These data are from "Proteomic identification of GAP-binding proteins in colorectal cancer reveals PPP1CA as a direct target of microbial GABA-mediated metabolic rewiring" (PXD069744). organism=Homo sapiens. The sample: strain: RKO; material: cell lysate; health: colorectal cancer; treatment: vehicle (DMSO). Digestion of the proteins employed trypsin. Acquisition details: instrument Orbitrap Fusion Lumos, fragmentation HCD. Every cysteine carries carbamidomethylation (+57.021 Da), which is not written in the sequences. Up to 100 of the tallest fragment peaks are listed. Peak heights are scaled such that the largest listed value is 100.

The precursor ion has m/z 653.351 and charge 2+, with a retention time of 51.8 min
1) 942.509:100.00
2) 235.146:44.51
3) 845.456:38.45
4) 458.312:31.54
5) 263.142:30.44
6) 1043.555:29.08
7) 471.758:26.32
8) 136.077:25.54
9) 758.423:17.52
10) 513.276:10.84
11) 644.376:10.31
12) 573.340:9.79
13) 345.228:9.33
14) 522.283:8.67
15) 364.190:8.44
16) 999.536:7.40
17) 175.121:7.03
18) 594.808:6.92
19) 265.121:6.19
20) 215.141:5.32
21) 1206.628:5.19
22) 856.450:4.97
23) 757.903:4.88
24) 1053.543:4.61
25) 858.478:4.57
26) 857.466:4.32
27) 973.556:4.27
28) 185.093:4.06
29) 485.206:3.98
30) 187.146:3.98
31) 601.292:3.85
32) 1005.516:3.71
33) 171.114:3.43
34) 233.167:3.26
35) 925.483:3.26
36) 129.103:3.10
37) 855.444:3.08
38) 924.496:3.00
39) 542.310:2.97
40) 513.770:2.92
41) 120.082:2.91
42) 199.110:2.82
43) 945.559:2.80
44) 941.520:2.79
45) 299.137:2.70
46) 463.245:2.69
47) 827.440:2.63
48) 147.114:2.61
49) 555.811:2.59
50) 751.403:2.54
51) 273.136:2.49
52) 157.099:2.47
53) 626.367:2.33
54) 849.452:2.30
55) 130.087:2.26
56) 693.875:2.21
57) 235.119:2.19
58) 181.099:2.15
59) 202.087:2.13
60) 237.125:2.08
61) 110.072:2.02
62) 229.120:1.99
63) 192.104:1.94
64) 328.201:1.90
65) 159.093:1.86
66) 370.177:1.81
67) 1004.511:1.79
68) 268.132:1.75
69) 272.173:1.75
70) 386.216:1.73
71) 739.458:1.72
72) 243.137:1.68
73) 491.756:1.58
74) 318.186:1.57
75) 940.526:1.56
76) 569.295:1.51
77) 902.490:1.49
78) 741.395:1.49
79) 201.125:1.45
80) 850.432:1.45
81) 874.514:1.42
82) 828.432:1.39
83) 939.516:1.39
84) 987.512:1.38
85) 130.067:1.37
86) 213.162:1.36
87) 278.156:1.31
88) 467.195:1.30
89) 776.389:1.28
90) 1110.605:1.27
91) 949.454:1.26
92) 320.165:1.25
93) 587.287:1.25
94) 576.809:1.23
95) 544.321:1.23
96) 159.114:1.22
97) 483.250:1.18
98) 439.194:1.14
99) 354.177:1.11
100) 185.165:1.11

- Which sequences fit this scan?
    VYTPSNADIGLR (prob. 0.99)

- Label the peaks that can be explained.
  175.121	y1
345.228	y3
458.312	y4
573.340	y5
644.376	y6
758.423	y7
845.456	y8
942.509	y9
471.758	y9^2
1043.555	y10
522.283	y10^2
1206.628	y11
263.142	b2
364.190	b3
328.201	y3-17
626.367	y6-18
741.395	y7-17
827.440	y8-18
828.432	y8-17
924.496	y9-18
925.483	y9-17
463.245	y9-17^2
513.276	y10-18^2
513.770	y10-17^2
594.808	y11-18^2
235.146	a2
157.099	internal-PS-28
171.114	internal-IG
181.099	internal-TP-18
185.093	internal-PS
199.110	internal-TP
201.125	internal-DI-28
229.120	internal-DI
237.125	internal-YT-28
265.121	internal-YT
299.137	internal-PSN
370.177	internal-PSNA
485.206	internal-PSNAD
136.077	Y immonium

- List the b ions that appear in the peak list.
  b2 and b3.

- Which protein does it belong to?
  2',5'-phosphodiesterase 12 (PDE12, Q6L8Q7), residues 234 to 245.